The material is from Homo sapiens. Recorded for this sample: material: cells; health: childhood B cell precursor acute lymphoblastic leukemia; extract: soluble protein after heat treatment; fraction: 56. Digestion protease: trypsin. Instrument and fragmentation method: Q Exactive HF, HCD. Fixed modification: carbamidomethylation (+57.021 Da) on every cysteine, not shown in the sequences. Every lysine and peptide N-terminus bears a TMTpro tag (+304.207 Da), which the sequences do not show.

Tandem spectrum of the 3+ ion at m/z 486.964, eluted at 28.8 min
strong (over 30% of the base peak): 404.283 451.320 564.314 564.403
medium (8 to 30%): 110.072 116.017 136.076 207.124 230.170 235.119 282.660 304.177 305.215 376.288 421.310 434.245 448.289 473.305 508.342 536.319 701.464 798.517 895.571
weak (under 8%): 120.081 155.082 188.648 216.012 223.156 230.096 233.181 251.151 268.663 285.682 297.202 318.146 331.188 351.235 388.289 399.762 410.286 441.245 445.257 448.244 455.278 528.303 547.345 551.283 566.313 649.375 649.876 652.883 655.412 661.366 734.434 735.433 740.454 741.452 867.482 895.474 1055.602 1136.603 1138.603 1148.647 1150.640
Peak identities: 451.320 = y1, 564.403 = y2, 701.464 = y3, 351.235 = y3++, 798.517 = y4, 399.762 = y4++, 895.571 = y5, 448.289 = y5++, 1055.602 = y6, 528.303 = y6++, 404.283 = b1, 564.314 = b2, 661.366 = b3, 895.474 = b5, 448.244 = b5++, 376.288 = a1, 536.319 = a2, 867.482 = a5, 207.124 = internal-PH-CO, 223.156 = internal-HL-CO, 235.119 = internal-PH, 251.151 = internal-HL, 445.257 = internal-PPHL, 110.072 = Imm-H, 305.215 = tag ion
Possible identities:
#1 VCPPHLK, 0.99
Explained intensity: 65%
Cleavages seen: 6 of 6
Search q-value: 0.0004
Taxon: Homo sapiens
Neutral mass: 1457.870 Da